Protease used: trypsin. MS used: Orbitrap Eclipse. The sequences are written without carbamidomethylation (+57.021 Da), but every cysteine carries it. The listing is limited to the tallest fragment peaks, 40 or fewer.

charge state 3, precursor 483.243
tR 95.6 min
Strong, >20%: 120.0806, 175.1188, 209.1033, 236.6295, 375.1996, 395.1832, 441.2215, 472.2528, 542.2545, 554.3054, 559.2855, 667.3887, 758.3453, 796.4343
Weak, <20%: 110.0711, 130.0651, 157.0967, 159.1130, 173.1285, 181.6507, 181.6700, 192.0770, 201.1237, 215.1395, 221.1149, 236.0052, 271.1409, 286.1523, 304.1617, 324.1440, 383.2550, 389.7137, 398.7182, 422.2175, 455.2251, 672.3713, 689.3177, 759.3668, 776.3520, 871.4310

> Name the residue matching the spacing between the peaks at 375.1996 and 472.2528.
The gap equals 97.0532 and corresponds to proline (P), which has a residue mass of 97.0528.

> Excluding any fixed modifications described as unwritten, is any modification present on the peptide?
No reportable modification.

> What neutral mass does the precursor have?
With 1.00728 as the proton mass, (m/z − 1.00728) × 3 = 1446.707 Da.

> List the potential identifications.
AHWFFSLSPAER
Assignment confidence: 99%

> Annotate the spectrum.
110.0711 is imm H; 120.0806 is imm F; 173.1285 is int SL-CO; 175.1188 is y1; 201.1237 is int SL; 209.1033 is b2; 236.6295 is y4^2; 271.1409 is y5-H2O^2; 286.1523 is y2-H2O; 304.1617 is y2; 324.1440 is int HW; 375.1996 is y3; 395.1832 is b3; 455.2251 is y4-NH3; 472.2528 is y4; 542.2545 is b4; 559.2855 is y5; 672.3713 is y6; 689.3177 is b5; 758.3453 is b6-H2O; 776.3520 is b6; 871.4310 is b7-H2O

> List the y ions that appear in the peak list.
y1, y2, y3, y4, y5 and y6.